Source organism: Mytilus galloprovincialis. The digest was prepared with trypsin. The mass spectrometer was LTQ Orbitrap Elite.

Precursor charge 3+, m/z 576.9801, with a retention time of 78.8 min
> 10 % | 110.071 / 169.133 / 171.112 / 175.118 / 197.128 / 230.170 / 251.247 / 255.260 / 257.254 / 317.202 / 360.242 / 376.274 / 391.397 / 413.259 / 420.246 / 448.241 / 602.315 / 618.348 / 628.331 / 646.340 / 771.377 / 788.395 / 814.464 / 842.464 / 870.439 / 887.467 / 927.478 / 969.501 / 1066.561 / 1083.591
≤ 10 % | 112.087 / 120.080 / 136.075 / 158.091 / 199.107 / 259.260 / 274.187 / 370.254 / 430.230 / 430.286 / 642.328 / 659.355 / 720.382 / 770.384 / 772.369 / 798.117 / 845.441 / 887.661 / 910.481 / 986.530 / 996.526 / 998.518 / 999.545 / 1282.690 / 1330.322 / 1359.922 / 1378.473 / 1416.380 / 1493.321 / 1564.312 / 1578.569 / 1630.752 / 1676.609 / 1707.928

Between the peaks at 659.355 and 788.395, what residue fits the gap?
Between the peaks lies a gap of 129.040, matching glutamate (E), for which the residue mass is 129.043.

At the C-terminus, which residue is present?
R, arginine.

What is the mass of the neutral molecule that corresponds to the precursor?
The neutral mass is 1727.918 Da, from (m/z − 1.00728) × 3.

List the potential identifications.
(tmt)-SMPTPVVENDVRR
Conf.: 0.99

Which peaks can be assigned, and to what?
* 112.09 = immonium R-17
* 158.09 = y1-17
* 169.13 = int. PV-28
* 171.11 = int. PT-28
* 175.12 = y1
* 197.13 = int. PV
* 199.11 = int. PT
* 230.17 = cleaved tag
* 317.20 = b1
* 413.26 = y3-17
* 420.25 = a2
* 430.23 = b2-18
* 430.29 = y3
* 448.24 = b2
* 618.35 = a4
* 628.33 = b4-18
* 642.33 = y5-17
* 646.34 = b4
* 659.36 = y5
* 770.38 = y6-18
* 771.38 = y6-17
* 788.40 = y6
* 814.46 = a6
* 842.46 = b6
* 870.44 = y7-17
* 887.47 = y7
* 969.50 = y8-17
* 986.53 = y8
* 1066.56 = y9-17
* 1083.59 = y9

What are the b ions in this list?
b1, b2, b4 and b6.

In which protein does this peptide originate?
Laminin, alpha 3/5 (MGAL_10B077704, A0A8B6G9Q8), residues 3453 to 3465.